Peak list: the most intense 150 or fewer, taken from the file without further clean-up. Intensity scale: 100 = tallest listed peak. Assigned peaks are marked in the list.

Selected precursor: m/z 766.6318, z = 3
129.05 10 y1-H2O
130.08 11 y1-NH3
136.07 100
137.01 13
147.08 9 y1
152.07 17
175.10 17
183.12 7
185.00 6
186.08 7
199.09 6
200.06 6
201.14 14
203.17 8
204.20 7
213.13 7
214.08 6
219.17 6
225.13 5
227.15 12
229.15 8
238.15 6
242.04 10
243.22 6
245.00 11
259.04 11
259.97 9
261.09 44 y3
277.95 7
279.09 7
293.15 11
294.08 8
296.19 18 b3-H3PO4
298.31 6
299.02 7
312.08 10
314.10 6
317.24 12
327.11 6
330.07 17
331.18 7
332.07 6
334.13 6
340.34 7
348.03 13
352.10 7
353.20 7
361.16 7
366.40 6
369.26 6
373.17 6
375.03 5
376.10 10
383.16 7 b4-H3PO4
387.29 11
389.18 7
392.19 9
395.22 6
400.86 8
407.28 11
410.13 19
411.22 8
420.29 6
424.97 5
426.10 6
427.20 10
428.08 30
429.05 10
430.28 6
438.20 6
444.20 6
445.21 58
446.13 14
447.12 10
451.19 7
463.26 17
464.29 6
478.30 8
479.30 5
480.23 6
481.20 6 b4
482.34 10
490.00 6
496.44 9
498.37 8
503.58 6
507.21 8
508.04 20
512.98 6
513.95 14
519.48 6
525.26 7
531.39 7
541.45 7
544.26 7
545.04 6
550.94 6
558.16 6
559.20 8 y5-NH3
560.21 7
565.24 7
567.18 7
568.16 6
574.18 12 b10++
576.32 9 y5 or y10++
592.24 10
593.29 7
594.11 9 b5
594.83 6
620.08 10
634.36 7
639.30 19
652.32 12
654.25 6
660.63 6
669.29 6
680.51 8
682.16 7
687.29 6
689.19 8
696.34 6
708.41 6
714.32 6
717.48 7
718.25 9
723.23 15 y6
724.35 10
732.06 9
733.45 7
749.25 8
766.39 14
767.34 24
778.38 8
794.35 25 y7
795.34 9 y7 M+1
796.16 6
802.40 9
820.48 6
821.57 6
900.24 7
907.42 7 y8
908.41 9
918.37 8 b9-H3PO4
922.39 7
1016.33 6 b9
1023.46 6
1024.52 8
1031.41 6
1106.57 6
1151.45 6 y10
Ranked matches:
* S(+79.97)PESLSS(+79.97)PAMEDLAM(+15.99)EWGGK - 60%
* SPESLS(+79.97)S(+79.97)PAMEDLAM(+15.99)EWGGK - 20%
* S(+79.97)PESLS(+79.97)SPAMEDLAM(+15.99)EWGGK - 10%
* SPES(+79.97)LSS(+79.97)PAMEDLAM(+15.99)EWGGK - 5%
Protein match: Microtubule-associated protein 1A (Map1a, Q9QYR6) | Position in protein: 1310-1329 | Neutral mass: 2296.874 Da

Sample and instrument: Taxon: Mus musculus. Data acquired on Orbitrap Fusion Lumos. Low-resolution MS/MS; allow 0.5 m/z on fragment masses.